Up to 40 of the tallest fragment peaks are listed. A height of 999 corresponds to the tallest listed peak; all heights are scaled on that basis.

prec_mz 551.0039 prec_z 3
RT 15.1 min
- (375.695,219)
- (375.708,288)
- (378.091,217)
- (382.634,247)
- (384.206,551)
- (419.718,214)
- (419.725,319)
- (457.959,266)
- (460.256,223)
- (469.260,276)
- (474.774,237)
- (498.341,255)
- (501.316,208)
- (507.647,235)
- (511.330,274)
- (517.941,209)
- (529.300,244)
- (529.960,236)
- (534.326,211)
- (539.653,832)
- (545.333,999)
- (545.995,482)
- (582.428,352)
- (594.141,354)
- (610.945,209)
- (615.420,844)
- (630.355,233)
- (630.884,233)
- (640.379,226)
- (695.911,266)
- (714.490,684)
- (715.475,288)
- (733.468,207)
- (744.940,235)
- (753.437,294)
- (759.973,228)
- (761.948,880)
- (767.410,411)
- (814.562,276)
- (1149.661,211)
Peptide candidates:
1. KGTEITHAVVIKKLN (99%)
Modified residues: none | Calculated mass: 1649.9828 Da | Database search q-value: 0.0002 | Protein match: Eukaryotic translation initiation factor 3 subunit C (Eif3c, Q8R1B4) | Residues: 318-332 | Residues whose order the peaks leave open: G2-I5, K12-L14
Fragment ions: 615.42: y5 | 714.49: y6 | 511.33: y9++ | 761.95: y14++ | 529.30: b5 | 767.41: b7 | 384.21: b7++ | 419.73: b8++ | 469.26: b9++ | 1149.66: b11 | 759.97: b14++ | 753.44: y14-NH3++ | 375.70: b7-NH3++ | 460.26: b9-H2O++ | 545.33: precursor-NH3+++

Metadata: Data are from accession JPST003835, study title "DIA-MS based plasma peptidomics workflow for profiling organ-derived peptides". Taxon: Mus musculus. Sample conditions: material: liver; extract: endogenous peptide extract. Measurement was carried out with no protease digestion. Data were collected on timsTOF HT.